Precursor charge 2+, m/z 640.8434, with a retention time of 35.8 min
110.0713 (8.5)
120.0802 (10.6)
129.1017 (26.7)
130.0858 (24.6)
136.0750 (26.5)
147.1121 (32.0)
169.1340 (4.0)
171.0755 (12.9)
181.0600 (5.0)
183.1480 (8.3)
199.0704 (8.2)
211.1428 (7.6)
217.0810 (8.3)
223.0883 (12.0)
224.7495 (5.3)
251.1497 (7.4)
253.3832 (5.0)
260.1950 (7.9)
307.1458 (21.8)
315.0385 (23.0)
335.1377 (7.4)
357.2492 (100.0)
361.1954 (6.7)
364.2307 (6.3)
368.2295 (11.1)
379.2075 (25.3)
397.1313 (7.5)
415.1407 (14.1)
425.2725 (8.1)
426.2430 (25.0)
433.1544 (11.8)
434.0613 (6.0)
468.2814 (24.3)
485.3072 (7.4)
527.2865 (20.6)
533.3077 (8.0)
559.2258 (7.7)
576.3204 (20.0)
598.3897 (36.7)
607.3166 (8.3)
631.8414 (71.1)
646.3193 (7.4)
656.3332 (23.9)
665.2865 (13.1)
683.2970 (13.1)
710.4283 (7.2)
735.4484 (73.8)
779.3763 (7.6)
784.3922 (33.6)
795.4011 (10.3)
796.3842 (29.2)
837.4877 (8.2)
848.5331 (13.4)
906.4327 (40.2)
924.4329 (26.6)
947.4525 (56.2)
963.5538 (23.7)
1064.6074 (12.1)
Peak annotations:
Imm-H: 110.0713
y1-H2O: 129.1017
y1-NH3: 130.0858
y1: 147.1121
int(PL-CO): 183.1480
b2-H2O: 199.0704
int(PL): 211.1428
b2: 217.0810
int(IH): 251.1497
y2: 260.1950
y3: 357.2492
int(IHL): 364.2307
y6²⁺: 368.2295
int(HLQ): 379.2075
b4-H2O: 415.1407
b4: 433.1544
y4-NH3: 468.2814
y4: 485.3072
y10²⁺: 576.3204
y5: 598.3897
parent-H2O²⁺: 631.8414
b6-H2O: 665.2865
b6: 683.2970
y6: 735.4484
b7: 796.3842
y7: 848.5331
b8-H2O: 906.4327
b8: 924.4329
y8: 963.5538
y9: 1064.6074
Peptide call: ESTDIHLQPLK
Match probability: 0.99
Elemental formula: C56H93N15O19 | Calculated monoisotopic mass: 1279.6772 Da | Mass error: -3.9 ppm | From protein: Zinc finger protein 397 (ZNF397, Q8NF99) | Precursor neutral mass: 1279.672 Da | Order not fixed by the main ion series: none

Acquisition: The sample analysed here came from Homo sapiens. Tandem mass spectra were obtained by HCD.